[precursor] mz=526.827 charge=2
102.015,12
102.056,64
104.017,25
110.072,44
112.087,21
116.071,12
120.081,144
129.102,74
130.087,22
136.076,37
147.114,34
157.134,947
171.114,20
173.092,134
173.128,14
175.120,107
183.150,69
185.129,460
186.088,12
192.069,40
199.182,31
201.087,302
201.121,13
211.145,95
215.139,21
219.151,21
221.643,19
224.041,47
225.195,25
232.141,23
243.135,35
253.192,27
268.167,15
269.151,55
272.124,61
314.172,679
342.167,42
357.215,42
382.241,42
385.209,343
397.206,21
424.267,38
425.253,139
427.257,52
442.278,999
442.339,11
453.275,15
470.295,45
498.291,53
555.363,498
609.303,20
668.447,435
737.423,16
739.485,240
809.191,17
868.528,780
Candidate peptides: unidentified
Observed mass: 1051.639 Da

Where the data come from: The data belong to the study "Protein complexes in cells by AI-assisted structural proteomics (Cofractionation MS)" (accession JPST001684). Species of origin: Bacillus subtilis subsp. subtilis str. 168. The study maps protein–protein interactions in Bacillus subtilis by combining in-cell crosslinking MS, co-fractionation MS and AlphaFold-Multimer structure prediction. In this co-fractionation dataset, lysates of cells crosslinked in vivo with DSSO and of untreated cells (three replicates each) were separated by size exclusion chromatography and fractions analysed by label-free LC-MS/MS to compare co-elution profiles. Sample details: strain: 168. The sample was digested using trypsin. Data acquired on Q Exactive.